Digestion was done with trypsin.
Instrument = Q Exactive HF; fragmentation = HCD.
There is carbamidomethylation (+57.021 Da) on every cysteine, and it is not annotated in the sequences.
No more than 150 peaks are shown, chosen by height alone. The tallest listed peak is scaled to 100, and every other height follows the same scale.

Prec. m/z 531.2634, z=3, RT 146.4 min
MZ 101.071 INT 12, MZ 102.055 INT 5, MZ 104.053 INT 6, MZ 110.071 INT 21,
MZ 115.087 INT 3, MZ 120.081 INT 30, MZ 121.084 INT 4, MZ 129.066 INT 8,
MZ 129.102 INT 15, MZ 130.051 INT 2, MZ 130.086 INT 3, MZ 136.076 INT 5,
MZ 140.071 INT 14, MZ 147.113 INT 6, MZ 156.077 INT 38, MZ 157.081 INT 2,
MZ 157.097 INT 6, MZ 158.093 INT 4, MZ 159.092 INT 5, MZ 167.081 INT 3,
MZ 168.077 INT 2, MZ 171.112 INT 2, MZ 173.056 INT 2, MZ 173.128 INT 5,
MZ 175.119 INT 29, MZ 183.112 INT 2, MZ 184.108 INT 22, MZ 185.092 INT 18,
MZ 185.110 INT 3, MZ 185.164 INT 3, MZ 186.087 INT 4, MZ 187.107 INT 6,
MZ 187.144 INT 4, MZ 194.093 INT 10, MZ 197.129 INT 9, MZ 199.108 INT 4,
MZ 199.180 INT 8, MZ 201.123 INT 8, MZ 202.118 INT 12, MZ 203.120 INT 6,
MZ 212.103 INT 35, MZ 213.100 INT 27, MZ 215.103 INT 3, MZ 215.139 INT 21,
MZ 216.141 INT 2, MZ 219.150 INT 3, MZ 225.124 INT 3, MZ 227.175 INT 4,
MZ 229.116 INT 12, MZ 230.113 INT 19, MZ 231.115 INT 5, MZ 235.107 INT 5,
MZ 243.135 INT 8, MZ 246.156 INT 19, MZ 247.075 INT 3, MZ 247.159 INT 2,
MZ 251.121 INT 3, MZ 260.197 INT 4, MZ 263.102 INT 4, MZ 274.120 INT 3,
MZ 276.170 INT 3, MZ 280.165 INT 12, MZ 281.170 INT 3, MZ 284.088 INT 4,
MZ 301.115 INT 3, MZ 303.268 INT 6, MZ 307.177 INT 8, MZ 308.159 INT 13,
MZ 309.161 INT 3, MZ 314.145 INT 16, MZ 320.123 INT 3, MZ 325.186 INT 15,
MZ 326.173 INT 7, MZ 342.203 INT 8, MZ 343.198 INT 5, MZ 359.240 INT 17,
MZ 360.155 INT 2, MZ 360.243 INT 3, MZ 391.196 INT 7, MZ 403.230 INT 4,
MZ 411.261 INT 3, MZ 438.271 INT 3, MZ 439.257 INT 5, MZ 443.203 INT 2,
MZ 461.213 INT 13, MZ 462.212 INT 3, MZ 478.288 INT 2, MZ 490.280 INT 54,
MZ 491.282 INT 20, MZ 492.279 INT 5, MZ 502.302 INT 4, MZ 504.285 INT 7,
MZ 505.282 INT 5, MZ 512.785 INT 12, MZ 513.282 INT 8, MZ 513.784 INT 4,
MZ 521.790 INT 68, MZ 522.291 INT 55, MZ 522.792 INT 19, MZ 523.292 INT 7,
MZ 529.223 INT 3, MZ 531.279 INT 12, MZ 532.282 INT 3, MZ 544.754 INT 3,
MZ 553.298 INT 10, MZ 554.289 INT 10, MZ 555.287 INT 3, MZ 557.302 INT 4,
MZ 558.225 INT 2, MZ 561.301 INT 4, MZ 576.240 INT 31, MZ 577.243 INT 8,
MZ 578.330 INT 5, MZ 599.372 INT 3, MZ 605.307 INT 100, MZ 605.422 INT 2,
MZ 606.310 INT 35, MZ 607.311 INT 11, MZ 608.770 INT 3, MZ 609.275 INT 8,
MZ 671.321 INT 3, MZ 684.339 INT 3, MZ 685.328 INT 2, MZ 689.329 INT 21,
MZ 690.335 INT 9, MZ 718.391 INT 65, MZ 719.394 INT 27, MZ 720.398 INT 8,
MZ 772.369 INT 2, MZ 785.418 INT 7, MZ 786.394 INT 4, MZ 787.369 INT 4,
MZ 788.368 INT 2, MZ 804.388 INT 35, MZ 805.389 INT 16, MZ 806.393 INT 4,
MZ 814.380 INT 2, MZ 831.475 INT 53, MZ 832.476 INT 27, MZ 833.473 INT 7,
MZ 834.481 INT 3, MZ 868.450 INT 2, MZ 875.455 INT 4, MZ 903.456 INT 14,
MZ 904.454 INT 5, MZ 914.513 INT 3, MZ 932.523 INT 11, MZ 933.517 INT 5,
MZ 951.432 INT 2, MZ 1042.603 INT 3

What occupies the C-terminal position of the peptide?
H, that is, histidine.

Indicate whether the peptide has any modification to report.
No.

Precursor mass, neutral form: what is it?
Result 1590.768 Da; calc: (m/z − 1.00728) × 3.

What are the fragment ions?
156.077: y1
213.100: y2
314.145: y3
461.213: y4
576.240: y5
689.329: y6
544.754: y10(2+)
276.170: b2
391.196: b3
504.285: b4
561.301: b5
804.388: b7
903.456: b8
443.203: y4-H2O
558.225: y5-H2O
671.321: y6-H2O
787.369: b7-NH3
301.115: internal GQD
101.071: immonium Q
110.071: immonium H
120.081: immonium F
121.084: immonium F iso1
157.081: y1 iso1
462.212: y4 iso1
577.243: y5 iso1
690.335: y6 iso1
788.368: b7-NH3 iso1
805.389: b7 iso1
806.393: b7 iso2
904.454: b8 iso1

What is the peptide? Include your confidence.
  KFDLGQDVIDFTGH (secure, 99%)

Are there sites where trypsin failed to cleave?
1, namely after K1.